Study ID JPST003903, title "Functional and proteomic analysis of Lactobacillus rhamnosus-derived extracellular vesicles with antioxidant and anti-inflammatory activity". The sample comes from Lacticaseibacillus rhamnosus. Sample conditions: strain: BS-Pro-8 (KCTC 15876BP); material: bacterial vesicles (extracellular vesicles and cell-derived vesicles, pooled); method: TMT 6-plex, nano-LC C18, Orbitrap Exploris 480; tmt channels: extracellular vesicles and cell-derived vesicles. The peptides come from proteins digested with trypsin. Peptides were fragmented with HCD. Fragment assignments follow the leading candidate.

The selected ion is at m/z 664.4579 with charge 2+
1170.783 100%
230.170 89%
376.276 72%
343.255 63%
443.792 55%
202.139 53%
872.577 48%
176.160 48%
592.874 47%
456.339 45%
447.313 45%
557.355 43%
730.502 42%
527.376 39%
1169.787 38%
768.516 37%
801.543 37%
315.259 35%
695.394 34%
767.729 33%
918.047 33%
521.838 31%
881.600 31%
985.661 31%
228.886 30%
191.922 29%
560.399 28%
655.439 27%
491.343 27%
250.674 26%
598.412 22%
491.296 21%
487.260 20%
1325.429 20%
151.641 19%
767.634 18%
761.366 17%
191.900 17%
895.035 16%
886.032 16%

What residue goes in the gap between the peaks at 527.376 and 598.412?
A gap of 71.036 fits alanine (A), residue mass 71.037.

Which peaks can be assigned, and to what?
y1 = 376.28, y2 = 447.31, y3 = 560.40, y5 = 730.50, y6 = 801.54, y7 = 872.58, y8 = 985.66, b1 = 343.26, b2 = 456.34, b3 = 527.38, b4 = 598.41, b5 = 655.44, b6 = 768.52, b7 = 881.60, a1 = 315.26, cleaved tag = 230.17

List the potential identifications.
{"[TMT6plex]-LLAAGLIAK[TMT6plex]": "99%"}

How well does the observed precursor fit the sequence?
We calculate m/z 664.4575, so the error is +0.6 ppm.

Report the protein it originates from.
LexA repressor (lexA, A0A0J7A474), residues 52 to 60.

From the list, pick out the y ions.
y1, y2, y3, y5, y6, y7 and y8.

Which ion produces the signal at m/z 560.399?
The ion y3 accounts for m/z 560.399: the last 3 residues (IAK), charge 1+.